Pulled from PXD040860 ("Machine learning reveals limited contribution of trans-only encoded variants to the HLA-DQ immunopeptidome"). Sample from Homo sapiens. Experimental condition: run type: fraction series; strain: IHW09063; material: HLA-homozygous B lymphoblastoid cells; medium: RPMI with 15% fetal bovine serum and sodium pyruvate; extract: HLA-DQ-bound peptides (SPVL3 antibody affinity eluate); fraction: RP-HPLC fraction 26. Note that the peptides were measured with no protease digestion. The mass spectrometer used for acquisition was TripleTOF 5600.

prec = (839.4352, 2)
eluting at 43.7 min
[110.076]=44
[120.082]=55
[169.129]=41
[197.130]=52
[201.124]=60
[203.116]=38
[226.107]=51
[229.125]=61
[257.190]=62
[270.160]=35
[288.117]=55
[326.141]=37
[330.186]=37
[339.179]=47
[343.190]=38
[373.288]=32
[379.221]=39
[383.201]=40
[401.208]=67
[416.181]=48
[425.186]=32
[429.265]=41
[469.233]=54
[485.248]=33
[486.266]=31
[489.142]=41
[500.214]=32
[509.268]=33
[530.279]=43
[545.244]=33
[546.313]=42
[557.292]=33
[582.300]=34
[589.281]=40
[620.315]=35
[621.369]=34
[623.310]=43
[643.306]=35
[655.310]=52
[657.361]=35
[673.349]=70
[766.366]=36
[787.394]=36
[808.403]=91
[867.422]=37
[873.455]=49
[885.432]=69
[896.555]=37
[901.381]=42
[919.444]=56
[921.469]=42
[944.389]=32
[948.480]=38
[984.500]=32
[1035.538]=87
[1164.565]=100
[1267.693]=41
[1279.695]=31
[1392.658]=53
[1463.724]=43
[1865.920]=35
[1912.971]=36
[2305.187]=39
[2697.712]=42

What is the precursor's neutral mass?
It comes to 1676.856 Da, via (m/z − 1.00728) × 2.

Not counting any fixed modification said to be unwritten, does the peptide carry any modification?
No, there is none to report.

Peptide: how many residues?
Residue count: 14.

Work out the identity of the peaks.
546.313 is y4, 808.403 is y6, 921.469 is y7, 1035.538 is y8, 1164.565 is y9, 1392.658 is y11, 1463.724 is y12, 401.208 is b4, 509.268 is y8-H2O^2, 197.130 is b2-H2O, 383.201 is b4-H2O, 120.082 is F immonium

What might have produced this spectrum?
ITADLENIFDWNVK (very strong)

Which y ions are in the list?
y4, y6, y7, y8, y9, y11 and y12.

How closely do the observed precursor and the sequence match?
The calculated value is m/z 839.4278, and the resulting error is +8.9 ppm.

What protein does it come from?
Signal peptidase complex subunit 3 (SPCS3, P61009), residues 70 to 83.